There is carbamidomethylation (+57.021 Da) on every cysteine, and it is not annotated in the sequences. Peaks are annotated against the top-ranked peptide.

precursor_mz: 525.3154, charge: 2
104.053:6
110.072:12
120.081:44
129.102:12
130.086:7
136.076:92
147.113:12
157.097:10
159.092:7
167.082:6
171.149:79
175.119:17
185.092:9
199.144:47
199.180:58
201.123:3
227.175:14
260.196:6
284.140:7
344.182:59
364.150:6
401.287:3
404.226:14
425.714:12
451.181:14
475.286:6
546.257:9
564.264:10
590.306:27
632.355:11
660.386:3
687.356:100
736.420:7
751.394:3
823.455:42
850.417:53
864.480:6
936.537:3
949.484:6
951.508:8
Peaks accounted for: 147.11 (y1 +K); 260.20 (y2 +I); 736.42 (y6); 823.46 (y7 +S); 936.54 (y8 +L); 227.18 (b2 +LL); 129.10 (y1-H2O); 130.09 (y1-NH3); 199.18 (a2); 364.15 (internal TFD); 451.18 (internal STFD); 120.08 (imm F)
Peptide call: LLSTFDLIK
P(correct): 99%
Other contenders: none
PTMs: none | Theoretical neutral mass: 1048.6168 Da | Precursor error: -0.6 ppm | Residues the ladder does not order: T4-L7

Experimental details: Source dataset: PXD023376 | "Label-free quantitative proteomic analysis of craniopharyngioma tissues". Species: Homo sapiens. Sample details: material: tumor tissue; clinical group: adamantinomatous craniopharyngioma. The peptides come from proteins digested with trypsin. Mass spectrometer Q Exactive Plus, fragmentation HCD.